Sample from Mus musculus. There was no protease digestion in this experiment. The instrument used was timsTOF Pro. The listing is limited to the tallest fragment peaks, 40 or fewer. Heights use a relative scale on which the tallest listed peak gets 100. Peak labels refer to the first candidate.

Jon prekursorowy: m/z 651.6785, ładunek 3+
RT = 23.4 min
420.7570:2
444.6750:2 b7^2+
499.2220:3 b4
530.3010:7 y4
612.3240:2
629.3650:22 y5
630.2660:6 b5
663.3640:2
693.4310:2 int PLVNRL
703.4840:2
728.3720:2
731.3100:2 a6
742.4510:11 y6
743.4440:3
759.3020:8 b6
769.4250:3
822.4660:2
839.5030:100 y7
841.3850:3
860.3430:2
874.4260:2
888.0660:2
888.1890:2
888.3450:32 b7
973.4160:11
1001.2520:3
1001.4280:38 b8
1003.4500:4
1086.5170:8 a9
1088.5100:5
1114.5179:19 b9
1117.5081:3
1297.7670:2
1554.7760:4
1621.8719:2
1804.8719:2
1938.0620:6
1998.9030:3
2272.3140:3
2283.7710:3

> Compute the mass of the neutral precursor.
First m/z − 1.00728, then × 3: 1952.014 Da.

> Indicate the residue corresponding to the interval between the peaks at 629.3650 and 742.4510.
A gap of 113.0860 fits leucine or isoleucine (L/I), residue mass 113.0841.

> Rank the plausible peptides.
[Acetyl]-GNREMEELIPLVNRLQ (confidence 99%)

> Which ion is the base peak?
Identity of m/z 839.5030: y7 - the last 7 residues (PLVNRLQ), charge 1+.